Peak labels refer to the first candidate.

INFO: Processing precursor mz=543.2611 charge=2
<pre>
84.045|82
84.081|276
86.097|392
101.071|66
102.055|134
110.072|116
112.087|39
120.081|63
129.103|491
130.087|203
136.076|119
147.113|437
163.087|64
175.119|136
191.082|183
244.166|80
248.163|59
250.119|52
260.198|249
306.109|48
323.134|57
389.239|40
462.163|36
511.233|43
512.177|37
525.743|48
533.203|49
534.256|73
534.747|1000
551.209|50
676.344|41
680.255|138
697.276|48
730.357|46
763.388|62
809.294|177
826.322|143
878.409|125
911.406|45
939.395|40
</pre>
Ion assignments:
| m/z | ion |
|---|---|
| 147.113 | y1 |
| 260.198 | y2 |
| 389.239 | y3 |
| 676.344 | y6 |
| 763.388 | y7 |
| 323.134 | b3 |
| 697.276 | b7 |
| 826.322 | b8 |
| 939.395 | b9 |
| 129.103 | y1-H2O |
| 130.087 | y1-NH3 |
| 306.109 | b3-NH3 |
| 551.209 | b6-NH3 |
| 680.255 | b7-NH3 |
| 809.294 | b8-NH3 |
| 911.406 | a9 |
| 534.256 | precursor-H2O^2+ |
| 534.747 | precursor-NH3^2+ |
| 84.045 | imm. E-H2O |
| 84.081 | imm. K-NH3 |
| 86.097 | imm. L/I |
| 102.055 | imm. E |
Leading candidate: KGDSSAEELK and a sodium ion in place of a proton (+21.982 Da), position not fixed by the fragments, 0.90
From protein: Large ribosomal subunit protein eL13 (RPL13, P26373)
Residues: 136-145
Taxon: Homo sapiens
Precursor neutral mass: 1084.508 Da

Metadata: Material from Homo sapiens was analysed. For digestion, trypsin was used. The measurements used Q Exactive HF as the mass spectrometer and HCD for fragmentation.